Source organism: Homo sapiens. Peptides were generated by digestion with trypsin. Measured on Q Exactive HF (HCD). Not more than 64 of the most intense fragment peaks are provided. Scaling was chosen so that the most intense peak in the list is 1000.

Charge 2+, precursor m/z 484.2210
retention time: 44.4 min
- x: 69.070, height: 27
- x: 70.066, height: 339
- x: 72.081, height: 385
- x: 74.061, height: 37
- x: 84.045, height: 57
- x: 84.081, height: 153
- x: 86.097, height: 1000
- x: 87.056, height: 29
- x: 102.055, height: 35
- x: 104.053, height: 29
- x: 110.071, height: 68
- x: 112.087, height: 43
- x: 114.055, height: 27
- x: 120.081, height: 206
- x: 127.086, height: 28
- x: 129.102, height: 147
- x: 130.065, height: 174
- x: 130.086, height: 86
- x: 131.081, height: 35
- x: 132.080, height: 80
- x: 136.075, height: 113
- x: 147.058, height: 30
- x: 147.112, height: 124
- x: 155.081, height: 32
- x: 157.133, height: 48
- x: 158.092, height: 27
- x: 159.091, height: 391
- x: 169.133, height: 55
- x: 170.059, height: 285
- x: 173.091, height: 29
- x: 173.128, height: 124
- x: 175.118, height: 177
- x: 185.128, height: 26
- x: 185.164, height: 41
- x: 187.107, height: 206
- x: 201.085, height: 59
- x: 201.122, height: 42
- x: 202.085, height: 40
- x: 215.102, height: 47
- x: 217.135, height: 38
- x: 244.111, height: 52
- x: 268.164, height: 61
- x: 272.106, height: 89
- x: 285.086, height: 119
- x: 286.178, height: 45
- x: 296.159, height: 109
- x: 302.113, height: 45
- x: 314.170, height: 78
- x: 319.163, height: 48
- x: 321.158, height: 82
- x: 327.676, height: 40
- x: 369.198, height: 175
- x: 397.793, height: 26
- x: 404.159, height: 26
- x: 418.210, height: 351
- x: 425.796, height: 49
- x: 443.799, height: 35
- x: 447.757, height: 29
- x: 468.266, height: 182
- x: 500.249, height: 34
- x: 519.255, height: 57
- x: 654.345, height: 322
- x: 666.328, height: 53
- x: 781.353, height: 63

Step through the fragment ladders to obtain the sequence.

With a charge of 2+, the precursor at m/z 484.2210 amounts to 966.427 Da as a neutral molecule.

y series, read from the C-terminus, starting from water plus a proton (19.018):
y1 147.112: +128.094 = K
y2 321.158: +174.046 = C(+71.04)
y3 418.210: +97.052 = P
y4 519.255: +101.045 = T
y5 666.328: +147.073 = F
y6 781.353: +115.025 = D
Interval from the last y ion to the full peptide (MH+): 186.08 = W

Calculated mass 966.427 Da; matched peptide WDFTPC[Propionamide]K.

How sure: 0.99
Interpreted peaks: imm P at 70.066, imm T at 74.061, imm K-NH3 at 84.081, imm F at 120.081, y1-H2O at 129.102, y1-NH3 at 130.086, y1 at 147.112, imm W at 159.091, b2 at 302.113, y2 at 321.158, y3 at 418.210, y4 at 519.255, y5 at 666.328, y6 at 781.353